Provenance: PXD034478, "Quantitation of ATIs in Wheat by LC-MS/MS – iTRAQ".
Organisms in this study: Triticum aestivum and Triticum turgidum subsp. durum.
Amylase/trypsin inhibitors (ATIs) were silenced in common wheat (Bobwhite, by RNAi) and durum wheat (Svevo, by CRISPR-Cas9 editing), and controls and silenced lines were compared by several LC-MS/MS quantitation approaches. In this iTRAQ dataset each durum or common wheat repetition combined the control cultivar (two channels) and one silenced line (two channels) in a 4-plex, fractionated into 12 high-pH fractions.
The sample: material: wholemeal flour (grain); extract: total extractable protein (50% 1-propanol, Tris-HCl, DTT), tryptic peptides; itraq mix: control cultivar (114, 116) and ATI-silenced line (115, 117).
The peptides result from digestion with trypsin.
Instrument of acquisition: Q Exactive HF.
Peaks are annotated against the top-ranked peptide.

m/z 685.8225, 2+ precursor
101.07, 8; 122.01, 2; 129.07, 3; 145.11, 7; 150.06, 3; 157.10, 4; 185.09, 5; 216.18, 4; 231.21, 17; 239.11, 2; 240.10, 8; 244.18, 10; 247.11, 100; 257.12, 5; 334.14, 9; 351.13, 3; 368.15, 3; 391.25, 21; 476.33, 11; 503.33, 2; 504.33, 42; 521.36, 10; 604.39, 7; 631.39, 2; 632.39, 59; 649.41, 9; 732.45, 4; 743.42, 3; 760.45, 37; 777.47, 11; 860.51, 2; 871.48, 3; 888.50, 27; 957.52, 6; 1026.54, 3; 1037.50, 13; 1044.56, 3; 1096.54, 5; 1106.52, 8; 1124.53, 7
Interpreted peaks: 247.11 -> y_2, 632.39 -> b_4, 504.33 -> b_3, 760.45 -> b_5, 888.50 -> b_6, 391.25 -> b_2, 1037.50 -> b_7, 476.33 -> a_3, 244.18 -> b_1, 334.14 -> y_3, 1106.52 -> b_8-H2O, 101.07 -> immonium Q, 145.11 -> tag ion, 1124.53 -> b_8, 604.39 -> a_4, 257.12 -> int QQ, 1096.54 -> a_8, 185.09 -> int SP, 216.18 -> a_1, 157.10 -> int SP-CO, 732.45 -> a_5, 743.42 -> b_5-NH3, 871.48 -> b_6-NH3, 150.06 -> y_1, 860.51 -> a_6
Best hit: (itraq4)-VFLQQQC(mmts)SPM
Confidence in the match: secure
Molecular formula: C56[13C]3H95N14[15N]O16S3 | Monoisotopic mass: 1369.6314 Da | Measured neutral mass: 1369.630 Da | Cleavage: one end was not made by the enzyme